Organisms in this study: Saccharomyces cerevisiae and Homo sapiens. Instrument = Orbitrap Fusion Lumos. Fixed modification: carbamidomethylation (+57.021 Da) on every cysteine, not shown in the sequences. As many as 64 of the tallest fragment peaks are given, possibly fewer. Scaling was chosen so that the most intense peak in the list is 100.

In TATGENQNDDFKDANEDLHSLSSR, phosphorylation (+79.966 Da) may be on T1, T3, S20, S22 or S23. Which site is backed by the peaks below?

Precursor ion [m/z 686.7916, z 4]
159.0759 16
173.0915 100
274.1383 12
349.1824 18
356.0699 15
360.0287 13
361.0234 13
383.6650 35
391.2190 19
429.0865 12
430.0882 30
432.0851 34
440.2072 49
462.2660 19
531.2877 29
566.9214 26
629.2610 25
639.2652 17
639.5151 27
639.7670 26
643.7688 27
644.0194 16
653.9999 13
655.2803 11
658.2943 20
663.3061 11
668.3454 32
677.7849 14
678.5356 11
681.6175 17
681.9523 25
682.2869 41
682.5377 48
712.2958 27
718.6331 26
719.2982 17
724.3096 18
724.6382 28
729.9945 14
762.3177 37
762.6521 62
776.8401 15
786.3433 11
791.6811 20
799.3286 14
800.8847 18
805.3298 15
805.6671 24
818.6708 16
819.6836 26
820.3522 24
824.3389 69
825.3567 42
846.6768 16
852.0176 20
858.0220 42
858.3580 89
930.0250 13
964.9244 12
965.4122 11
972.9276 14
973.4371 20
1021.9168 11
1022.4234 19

S20 bears the modification, and the peptide is TATGENQNDDFKDANEDLHS[Phospho]LSSR. A fit to y3 at 349.1824 and y4 at 462.2660 is obtained with S20 and not with S22. Putting the modification on S20 matches y3 at 349.1824 and y4 at 462.2660; putting it on S23 does not. Take y7^2 at 440.2072, y19^3 at 762.3177 and y21^3 at 824.3389: this evidence fits S20 and not T3.

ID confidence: 95%
What each peak is: 159.08 [int(TG)], 173.09 [b2], 274.14 [b3], 349.18 [y3], 383.67 [y6^2], 391.22 [y7-98^2], 440.21 [y7^2], 462.27 [y4], 531.29 [y5-98], 566.92 [y14^3], 629.26 [y5], 643.77 [y22^4], 644.02 [y22^4 iso1], 663.31 [y12-98^2], 668.35 [y6-98], 681.62 [y17^3], 681.95 [y17^3 iso1], 682.29 [precursor-18^4], 682.54 [precursor-17^4], 712.30 [y12^2], 724.31 [y18^3], 724.64 [y18^3 iso1], 762.32 [y19^3], 762.65 [y19^3 iso1], 799.33 [b21^3], 800.88 [y14-98^2], 805.33 [y20^3], 805.67 [y20^3 iso1], 824.34 [y21^3], 858.02 [y22^3], 858.36 [y22^3 iso1], 972.93 [y17-98^2], 973.44 [y17-98^2 iso1], 1021.92 [y17^2], 1022.42 [y17^2 iso1]